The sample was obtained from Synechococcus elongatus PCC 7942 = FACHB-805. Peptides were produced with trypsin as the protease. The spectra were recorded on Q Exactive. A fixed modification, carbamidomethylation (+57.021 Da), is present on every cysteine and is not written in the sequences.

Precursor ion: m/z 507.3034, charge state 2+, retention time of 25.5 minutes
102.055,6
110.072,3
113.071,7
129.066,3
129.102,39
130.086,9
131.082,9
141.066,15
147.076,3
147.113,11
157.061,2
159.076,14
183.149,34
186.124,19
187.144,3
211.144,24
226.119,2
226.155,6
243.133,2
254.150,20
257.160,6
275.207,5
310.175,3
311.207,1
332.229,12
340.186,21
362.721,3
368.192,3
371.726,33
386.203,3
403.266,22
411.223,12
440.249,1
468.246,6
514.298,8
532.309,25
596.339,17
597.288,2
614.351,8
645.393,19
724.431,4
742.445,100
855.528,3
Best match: GTIPLEAGKK
How sure: 99%
Theoretical neutral mass: 1012.5917 Da
Explained intensity: 92%
Cleavages seen: 8 of 9
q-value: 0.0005
Protein's organism: Synechococcus elongatus
Residues the ladder does not order: G1-T2
Peak annotations: 147.113 [y1 +K]; 275.207 [y2 +K]; 332.229 [y3 +G]; 403.266 [y4 +A]; 532.309 [y5 +E]; 645.393 [y6 +L]; 742.445 [y7 +P]; 371.726 [y7(2+)]; 855.528 [y8 +I]; 159.076 [b2 +GT]; 129.102 [y1-H2O]; 130.086 [y1-NH3]; 514.298 [y5-H2O]; 724.431 [y7-H2O]; 362.721 [y7-H2O(2+)]; 141.066 [b2-H2O]; 254.150 [b3-H2O]; 131.082 [a2]; 129.066 [internal AG]; 183.149 [internal IP-CO]; 186.124 [internal GK]; 211.144 [internal IP]; 243.133 [internal LE]; 257.160 [internal AGK]; 340.186 [internal PLE]; 386.203 [internal EAGK]; 411.223 [internal PLEA]; 468.246 [internal PLEAG]; 596.339 [internal PLEAGK]; 102.055 [immonium E]